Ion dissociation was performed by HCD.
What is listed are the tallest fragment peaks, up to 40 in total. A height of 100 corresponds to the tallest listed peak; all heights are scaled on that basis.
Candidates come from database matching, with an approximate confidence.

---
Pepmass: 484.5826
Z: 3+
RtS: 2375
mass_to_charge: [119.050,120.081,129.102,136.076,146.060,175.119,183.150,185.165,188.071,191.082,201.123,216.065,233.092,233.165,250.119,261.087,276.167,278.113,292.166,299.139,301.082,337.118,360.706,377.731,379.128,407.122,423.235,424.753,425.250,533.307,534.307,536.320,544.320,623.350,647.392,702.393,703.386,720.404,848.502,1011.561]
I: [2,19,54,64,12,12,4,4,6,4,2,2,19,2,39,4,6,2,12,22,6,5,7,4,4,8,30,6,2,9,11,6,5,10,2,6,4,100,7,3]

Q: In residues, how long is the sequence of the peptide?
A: It contains 11 residues.

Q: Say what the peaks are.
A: y1 175.119; y2 276.167; y3 423.235; y4 536.320; y5 623.350; y6 720.404; y6²⁺ 360.706; y7 848.502; y7²⁺ 424.753; y8 1011.561; b2 278.113; y6-H2O 702.393; b2-NH3 261.087; a2 250.119; SI internal 201.123; YK internal 292.166; imm. F 120.081; imm. Y 136.076

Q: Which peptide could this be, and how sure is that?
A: NYYYKPSIFTR
Probability correct: 0.99